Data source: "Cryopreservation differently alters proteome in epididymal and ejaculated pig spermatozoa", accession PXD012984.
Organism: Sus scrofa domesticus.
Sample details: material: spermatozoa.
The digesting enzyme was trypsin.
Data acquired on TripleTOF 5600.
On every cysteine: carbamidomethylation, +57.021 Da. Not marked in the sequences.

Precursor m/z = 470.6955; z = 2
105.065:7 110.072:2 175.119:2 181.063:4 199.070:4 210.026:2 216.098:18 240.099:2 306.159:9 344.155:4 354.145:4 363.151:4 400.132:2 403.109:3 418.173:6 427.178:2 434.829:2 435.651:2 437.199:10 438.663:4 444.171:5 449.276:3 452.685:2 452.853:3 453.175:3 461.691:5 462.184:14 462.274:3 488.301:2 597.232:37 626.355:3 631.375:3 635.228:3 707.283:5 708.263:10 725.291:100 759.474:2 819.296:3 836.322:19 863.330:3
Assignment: SQQCMMR (confidence 99%)
Chemical formula: C34H61N13O12S3
Matched intensity: 75%
Bonds covered: 6 of 6
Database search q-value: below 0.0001
Observed mass: 939.376 Da
Labelled peaks:
175.119 y1+
199.070 b2-NH3+
216.098 b2+
306.159 y2+
344.155 b3+
363.151 y5++
427.178 y6++
437.199 y3+
461.691 prec-H2O++
462.184 prec-NH3++
597.232 y4+
635.228 b5+
708.263 y5-NH3+
725.291 y5+
836.322 y6-NH3+